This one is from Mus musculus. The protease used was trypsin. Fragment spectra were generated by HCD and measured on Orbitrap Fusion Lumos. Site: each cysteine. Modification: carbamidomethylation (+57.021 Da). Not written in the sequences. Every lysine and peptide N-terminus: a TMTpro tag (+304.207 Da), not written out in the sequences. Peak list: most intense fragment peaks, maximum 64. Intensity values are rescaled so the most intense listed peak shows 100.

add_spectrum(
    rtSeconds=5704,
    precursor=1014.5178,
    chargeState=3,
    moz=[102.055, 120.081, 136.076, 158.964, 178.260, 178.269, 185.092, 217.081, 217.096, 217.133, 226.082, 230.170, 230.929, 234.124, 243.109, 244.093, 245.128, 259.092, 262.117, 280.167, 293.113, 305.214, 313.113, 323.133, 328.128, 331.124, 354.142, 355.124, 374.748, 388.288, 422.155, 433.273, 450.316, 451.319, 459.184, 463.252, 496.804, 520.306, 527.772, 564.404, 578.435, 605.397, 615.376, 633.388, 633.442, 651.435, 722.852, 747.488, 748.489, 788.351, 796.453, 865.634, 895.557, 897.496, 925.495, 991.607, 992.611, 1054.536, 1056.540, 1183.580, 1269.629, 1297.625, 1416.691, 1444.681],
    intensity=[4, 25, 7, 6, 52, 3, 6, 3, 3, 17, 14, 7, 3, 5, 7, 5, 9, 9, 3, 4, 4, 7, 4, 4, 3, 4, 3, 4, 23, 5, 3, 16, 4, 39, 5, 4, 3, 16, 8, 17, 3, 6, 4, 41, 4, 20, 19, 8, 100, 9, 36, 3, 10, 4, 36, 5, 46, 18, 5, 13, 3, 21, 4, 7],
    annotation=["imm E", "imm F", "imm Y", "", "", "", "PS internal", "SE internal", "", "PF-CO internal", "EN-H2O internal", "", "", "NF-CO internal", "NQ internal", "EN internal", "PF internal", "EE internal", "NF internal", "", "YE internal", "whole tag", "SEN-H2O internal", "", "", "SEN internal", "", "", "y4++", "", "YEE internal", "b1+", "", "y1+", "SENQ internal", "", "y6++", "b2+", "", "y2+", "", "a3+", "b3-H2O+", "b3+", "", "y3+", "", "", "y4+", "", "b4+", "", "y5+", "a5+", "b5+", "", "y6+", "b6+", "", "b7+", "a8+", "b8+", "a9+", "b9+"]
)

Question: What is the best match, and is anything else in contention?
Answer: QSLYEEENFFSENQPFPSLK (prob. 99%)

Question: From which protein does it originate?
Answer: Glycerophosphocholine phosphodiesterase GPCPD1 (Gpcpd1, Q8C0L9), residues 426 to 445.

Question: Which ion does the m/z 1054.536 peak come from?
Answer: m/z 1054.536 corresponds to b6+, i.e. the first 6 residues (QSLYEE), charge 1+.